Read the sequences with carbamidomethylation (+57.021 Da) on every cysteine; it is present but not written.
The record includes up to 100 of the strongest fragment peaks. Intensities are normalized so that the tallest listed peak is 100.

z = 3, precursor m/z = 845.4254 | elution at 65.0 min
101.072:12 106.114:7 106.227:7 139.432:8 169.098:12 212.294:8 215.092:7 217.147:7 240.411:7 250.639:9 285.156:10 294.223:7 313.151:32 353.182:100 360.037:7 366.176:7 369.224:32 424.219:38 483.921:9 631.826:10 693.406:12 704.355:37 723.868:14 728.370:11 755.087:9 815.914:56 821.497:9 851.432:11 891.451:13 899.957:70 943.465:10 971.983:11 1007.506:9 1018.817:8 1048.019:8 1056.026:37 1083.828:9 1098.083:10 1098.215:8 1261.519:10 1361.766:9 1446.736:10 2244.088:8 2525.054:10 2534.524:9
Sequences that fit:
* (-17.03)-QLQAPAGSPAPSPSPGGDDKPQVPPR [0.99]
Mods: cyclisation to pyroglutamate on the N-terminus; Mass error: -0.7 ppm; Explained intensity: 67%; Backbone bonds with an ion: 13 of 25; Protein: Activated CDC42 kinase 1 (TNK2, Q07912); Protein positions: 717-742; Species: Homo sapiens; Observed mass: 2533.254 Da
Ion assignments:
353.182,b3
899.957,y18++
815.914,y16++
424.219,b4
1056.026,y22++
369.224,y3
313.151,internal-PAGS
723.868,y14++
891.451,y18-NH3++
101.072,Imm-Q
169.098,internal-AP
693.406,y6
851.432,y17++
971.983,y20++
631.826,y12++
1446.736,y14
943.465,y19++
1007.506,y21++
821.497,y7

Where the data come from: Sample from Homo sapiens. Sample conditions: strain: Kit225; material: T-cells; silac mix: unstimulated (light), IL-2 5 min (medium), IL-15 5 min (heavy); method: triple SILAC, Q Exactive; extract: phosphotyrosine immunoprecipitation. Digest: trypsin. Fragmented using HCD.